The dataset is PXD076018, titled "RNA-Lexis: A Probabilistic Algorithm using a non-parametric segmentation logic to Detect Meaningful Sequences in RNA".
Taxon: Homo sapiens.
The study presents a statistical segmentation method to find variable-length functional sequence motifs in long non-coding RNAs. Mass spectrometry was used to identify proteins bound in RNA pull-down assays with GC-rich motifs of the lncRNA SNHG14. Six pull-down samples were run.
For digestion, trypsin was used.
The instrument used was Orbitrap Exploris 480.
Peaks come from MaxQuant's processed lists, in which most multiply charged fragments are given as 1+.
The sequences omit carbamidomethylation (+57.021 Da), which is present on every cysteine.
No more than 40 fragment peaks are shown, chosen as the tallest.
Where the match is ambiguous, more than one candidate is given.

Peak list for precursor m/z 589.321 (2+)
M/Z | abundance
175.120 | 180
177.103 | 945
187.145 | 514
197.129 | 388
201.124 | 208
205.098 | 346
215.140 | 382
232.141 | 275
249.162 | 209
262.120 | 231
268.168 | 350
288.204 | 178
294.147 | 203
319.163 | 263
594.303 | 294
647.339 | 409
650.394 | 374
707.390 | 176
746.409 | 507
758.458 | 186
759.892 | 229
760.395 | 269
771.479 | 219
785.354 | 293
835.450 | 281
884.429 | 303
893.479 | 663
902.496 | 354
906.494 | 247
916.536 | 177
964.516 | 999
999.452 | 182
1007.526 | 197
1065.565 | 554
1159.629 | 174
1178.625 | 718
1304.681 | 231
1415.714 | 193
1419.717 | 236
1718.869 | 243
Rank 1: GLTAQIQSFGR (probable)
Modified residues: none | Elemental formula: C51H84N16O16 | Residues the ladder does not order: G1-L2, Q7-F9
Explained peaks: 175.12 y1; 232.14 y2; 594.30 y5; 707.39 y6; 835.45 y7; 906.49 y8; 1007.53 y9